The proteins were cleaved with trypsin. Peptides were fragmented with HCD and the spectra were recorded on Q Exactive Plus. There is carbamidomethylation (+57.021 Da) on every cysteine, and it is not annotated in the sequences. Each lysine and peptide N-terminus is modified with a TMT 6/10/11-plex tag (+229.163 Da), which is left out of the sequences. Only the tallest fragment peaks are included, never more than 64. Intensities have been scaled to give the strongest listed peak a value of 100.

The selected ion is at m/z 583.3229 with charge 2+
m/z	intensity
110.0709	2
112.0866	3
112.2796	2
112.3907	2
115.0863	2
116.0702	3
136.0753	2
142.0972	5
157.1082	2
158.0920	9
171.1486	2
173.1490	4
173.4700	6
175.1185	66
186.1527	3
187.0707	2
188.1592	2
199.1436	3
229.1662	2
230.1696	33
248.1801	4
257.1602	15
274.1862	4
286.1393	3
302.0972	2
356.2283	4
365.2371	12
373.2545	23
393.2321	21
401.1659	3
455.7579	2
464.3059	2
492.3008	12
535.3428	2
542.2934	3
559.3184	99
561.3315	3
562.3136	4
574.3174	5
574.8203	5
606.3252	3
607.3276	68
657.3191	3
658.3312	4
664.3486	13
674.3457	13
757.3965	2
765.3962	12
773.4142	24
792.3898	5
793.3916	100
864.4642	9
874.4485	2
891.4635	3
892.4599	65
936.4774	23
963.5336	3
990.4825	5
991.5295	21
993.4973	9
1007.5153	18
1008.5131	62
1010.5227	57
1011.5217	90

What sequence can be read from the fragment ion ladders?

Precursor (2+) at m/z 583.3229: neutral mass 1164.631 Da.

y fragments, read from the C-terminus, starting with one water and one proton (19.018):
y1 175.1185: +156.1007 = R
y2 274.1862: +99.0677 = V
y3 373.2545: +99.0683 = V
y 559.3184: +186.0639 = a mass that would fit W, or A + D, or E + G
y 674.3457: +115.0273 = D
y 773.4142: +99.0685 = V
From the final y ion to the full peptide (MH+): 392.22 = Y with the terminal +229.16

b series, N-terminal residue first, counted from a proton (1.007):
b1 393.2321: +392.2248 = Y with the terminal +229.16
b2 492.3008: +99.0687 = V
b3 607.3276: +115.0268 = D
b4 664.3486: +57.0210 = G
b5 793.3916: +129.0430 = E
b6 892.4599: +99.0683 = V
b7 991.5295: +99.0696 = V
Beyond the last b ion, up to the whole peptide (MH+, less water): 156.10 = R

Peptide: YVDGEVVR | calculated mass: 1164.634 Da.

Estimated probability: 99%
Fragment ions: {"immonium R-NH3": 112.09, "immonium Y": 136.08, "y1-H2O": 157.11, "y1-NH3": 158.09, "internal VV-CO": 171.15, "y1": 175.12, "internal GE": 187.07, "internal VV": 199.14, "intact tag": 230.17, "y2-NH3": 257.16, "y2": 274.19, "internal GEV": 286.14, "internal DGE": 302.10, "y3-NH3": 356.23, "a1": 365.24, "y3": 373.25, "b1": 393.23, "internal VDGE": 401.17, "a2": 464.31, "b2": 492.30, "y5-NH3": 542.29, "y5": 559.32, "p-H2O++": 574.32, "p-H2O++ isotope": 574.82, "b3": 607.33, "y6-NH3": 657.32, "b4": 664.35, "y6": 674.35, "a5": 765.40, "y7": 773.41, "b5": 793.39, "a6": 864.46, "b6-H2O": 874.45, "b6": 892.46, "a7": 963.53, "b7": 991.53}